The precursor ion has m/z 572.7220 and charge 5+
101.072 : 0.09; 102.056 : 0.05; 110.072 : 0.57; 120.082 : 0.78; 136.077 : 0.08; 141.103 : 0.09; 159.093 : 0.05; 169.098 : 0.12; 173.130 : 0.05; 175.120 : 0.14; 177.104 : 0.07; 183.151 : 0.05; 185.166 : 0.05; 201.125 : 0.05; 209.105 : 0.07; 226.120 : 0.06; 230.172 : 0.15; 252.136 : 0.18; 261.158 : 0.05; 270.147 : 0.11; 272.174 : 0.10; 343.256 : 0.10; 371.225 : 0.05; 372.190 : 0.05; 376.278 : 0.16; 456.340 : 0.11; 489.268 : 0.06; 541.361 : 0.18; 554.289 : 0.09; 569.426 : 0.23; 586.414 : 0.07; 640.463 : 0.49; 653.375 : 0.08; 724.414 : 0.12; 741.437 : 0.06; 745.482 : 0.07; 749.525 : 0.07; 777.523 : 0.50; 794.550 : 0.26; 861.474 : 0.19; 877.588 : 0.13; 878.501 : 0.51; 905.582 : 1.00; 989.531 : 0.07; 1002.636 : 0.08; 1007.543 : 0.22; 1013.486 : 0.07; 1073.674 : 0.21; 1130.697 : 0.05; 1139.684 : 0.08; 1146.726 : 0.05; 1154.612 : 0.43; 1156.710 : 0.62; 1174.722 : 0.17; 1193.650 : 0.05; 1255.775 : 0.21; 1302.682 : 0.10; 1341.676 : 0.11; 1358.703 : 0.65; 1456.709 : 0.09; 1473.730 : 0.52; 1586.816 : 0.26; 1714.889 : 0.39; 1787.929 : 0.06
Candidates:
1. (tmt)-LLLAHQPATVLDGFFEHAELRPR | 0.99
Modifications: a TMT 6/10/11-plex tag on the N-terminus
Monoisotopic mass: 2858.5758 Da
Intensity explained: 84%
Protein match: IclR family transcriptional regulator (H16_B2545, Q0JY47)
Taxon: Cupriavidus necator
Precursor neutral mass: 2858.574 Da
Order not fixed by the main ion series: G13-F14, A18-E19, L20-R21
Explained peaks:
mz,ion
101.072,imm. Q
102.056,imm. E
110.072,imm. H
120.082,imm. F
141.103,int(PA-CO)
169.098,int(PA)
173.130,int(TV-CO)
175.120,y1
201.125,int(TV)
209.105,int(AH)
226.120,int(QP)
230.172,tag ion
252.136,int(PAT-H2O)
270.147,int(PAT)
272.174,y2
343.256,b1
371.225,y6^2+
456.340,b2
541.361,y4
569.426,b3
640.463,b4
653.375,y5-NH3
724.414,y6-NH3
741.437,y6
749.525,a5
777.523,b5
861.474,y7-NH3
877.588,a6
878.501,y7
905.582,b6
989.531,y8-H2O
1002.636,b7
1007.543,y8
1073.674,b8
1146.726,a9
1154.612,y9
1156.710,b9-H2O
1174.722,b9
1255.775,b10-H2O
1341.676,y11-NH3
1358.703,y11
1456.709,y12-NH3
1473.730,y12
1586.816,y13

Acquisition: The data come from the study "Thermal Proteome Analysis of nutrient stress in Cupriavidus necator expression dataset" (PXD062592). Species sampled: Cupriavidus necator H16. Sample conditions: strain: H16; material: cells. The proteins were cleaved with trypsin. The mass spectrometer used for acquisition was Q Exactive. The peak lists were processed by MaxQuant, which moves fragments of known charge to their 1+ m/z.